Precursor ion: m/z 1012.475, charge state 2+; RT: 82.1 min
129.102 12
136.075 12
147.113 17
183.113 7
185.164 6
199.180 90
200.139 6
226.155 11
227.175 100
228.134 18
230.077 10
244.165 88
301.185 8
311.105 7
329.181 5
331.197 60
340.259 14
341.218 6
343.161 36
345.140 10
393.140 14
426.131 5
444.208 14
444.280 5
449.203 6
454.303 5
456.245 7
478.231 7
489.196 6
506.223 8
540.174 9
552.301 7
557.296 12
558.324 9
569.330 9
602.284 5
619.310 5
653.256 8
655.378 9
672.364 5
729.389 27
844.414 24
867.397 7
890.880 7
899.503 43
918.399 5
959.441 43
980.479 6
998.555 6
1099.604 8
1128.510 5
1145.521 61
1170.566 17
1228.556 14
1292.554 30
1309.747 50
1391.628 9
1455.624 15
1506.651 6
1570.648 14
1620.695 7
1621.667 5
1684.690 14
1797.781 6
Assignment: LILNDYM[+15.9949]WDDGNNLSPK [99%]
Chemical formula: C89H134N22O30S | Calculated monoisotopic mass: 2022.9357 Da | Share of listed intensity explained: 77% | Cleavages seen: 15 of 16 | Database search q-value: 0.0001 | Observed mass: 2022.935 Da
Interpreted peaks: 147.113: y1, 244.165: y2, 331.197: y3, 444.280: y4, 558.324: y5, 672.364: y6, 729.389: y7, 844.414: y8, 959.441: y9, 1145.521: y10, 1292.554: y11, 1455.624: y12, 1570.648: y13, 1684.690: y14, 1797.781: y15, 227.175: b2, 340.259: b3, 454.303: b4, 569.330: b5, 129.102: y1-H2O, 226.155: y2-H2O, 1228.556: y11-CH4SO, 1391.628: y12-CH4SO, 1506.651: y13-CH4SO, 1620.695: y14-CH4SO, 890.880: y15-NH3²⁺, 552.301: b5-NH3, 199.180: a2, 980.479: p-CH4SO²⁺, 200.139: internal LN-CO, 228.134: internal LN, 230.077: internal ND, 311.105: internal YM[+15.9949], 341.218: internal ILN, 343.161: internal LND, 393.140: internal NDY, 426.131: internal DYM[+15.9949], 456.245: internal ILND, 506.223: internal LNDY, 540.174: internal NDYM[+15.9949], 136.075: Imm-Y

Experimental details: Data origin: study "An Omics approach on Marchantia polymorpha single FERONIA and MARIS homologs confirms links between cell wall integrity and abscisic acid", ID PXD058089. Sample source (organism): Marchantia polymorpha. Conditions of this sample: run type: fraction series; material: thallus with rhizoids; pooled conditions: Tak-1, Tak-2, Mpfer-1, Mpmri-1; extract: strong cation exchange fractionation; fraction: SCX fraction 5. Peptides were produced with trypsin as the protease. Setup: Q Exactive Plus, HCD.